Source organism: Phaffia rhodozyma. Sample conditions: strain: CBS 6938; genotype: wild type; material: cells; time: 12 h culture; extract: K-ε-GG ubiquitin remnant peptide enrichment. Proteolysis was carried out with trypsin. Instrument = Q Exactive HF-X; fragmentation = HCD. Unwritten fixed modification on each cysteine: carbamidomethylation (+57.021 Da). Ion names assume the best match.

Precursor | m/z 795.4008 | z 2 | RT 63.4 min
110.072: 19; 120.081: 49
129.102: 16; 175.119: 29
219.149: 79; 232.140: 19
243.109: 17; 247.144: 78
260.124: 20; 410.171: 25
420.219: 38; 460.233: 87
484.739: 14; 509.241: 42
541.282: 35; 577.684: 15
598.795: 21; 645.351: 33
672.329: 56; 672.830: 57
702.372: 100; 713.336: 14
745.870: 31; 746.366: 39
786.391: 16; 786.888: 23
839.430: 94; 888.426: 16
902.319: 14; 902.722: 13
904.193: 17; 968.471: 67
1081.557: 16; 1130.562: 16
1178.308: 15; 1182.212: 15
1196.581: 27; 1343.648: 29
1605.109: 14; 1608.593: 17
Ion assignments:
y1+ +R: 175.119
y2+ +G: 232.140
y4+ +PM: 460.233
y6+ +GK: 645.351
y7+ +G: 702.372
y8+ +H: 839.430
y8++: 420.219
y9+ +E: 968.471
y9++: 484.739
y10+ +I: 1081.557
y10++: 541.282
y11+ +D: 1196.581
y11++: 598.795
y12+ +F: 1343.648
y12++: 672.329
y13++ +F: 745.870
b2+ +VF: 247.144
b4+ +FD: 509.241
b7+ +IEH: 888.426
b10+ +GGK: 1130.562
a2+: 219.149
prec-H2O++: 786.391
prec-NH3++: 786.888
internal FFD: 410.171
imm(H): 110.072
imm(F): 120.081
y12++ isotope: 672.830
y13++ isotope: 746.366
Proposed sequence: VFFDIEHGGKPMGR [firm, 99%]
PTMs: none; Calculated mass: 1588.7820 Da; Error: +3.2 ppm; Backbone bonds with an ion: 11 of 13; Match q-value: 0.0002; Precursor neutral mass: 1588.787 Da; Stretches of unproven order: G9-K10, P11-M12